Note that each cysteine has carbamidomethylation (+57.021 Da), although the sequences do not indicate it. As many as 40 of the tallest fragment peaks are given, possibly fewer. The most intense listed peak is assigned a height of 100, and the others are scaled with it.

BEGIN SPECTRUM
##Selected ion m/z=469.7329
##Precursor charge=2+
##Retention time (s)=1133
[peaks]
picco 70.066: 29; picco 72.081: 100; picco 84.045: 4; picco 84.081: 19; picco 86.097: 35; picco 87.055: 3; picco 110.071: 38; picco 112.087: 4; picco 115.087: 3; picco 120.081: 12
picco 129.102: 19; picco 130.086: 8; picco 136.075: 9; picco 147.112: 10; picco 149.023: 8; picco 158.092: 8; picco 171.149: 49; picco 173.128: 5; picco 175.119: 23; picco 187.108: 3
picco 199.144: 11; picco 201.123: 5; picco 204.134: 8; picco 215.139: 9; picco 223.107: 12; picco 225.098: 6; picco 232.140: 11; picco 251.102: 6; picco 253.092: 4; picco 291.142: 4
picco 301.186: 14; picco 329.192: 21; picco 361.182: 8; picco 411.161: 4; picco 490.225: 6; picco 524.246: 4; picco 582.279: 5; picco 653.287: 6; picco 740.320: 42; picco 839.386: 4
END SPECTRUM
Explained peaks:
- 175.119: y1
- 232.140: y2
- 361.182: y3
- 490.225: y4
- 653.287: y5
- 740.320: y6
- 839.386: y7
- 199.144: b2
- 158.092: y1-NH3
- 171.149: a2
- 187.108: internal VS
- 223.107: internal SY-CO
- 251.102: internal SY
- 72.081: immonium V
- 84.045: immonium E-H2O
- 112.087: immonium R-NH3
- 136.075: immonium Y
Peptide: VVSYEEGR
Reliability: 99%
Calculated monoisotopic mass: 937.4505 Da; Precursor mass error: +0.8 ppm; Backbone bonds with an ion: 7 of 7; Protein: Ras-related protein Rab-13 (Q26554); Location: 131-138; Neutral mass: 937.451 Da; Order not fixed by the main ion series: none

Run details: The sample was obtained from Schistosoma mansoni. Proteolysis was carried out with trypsin.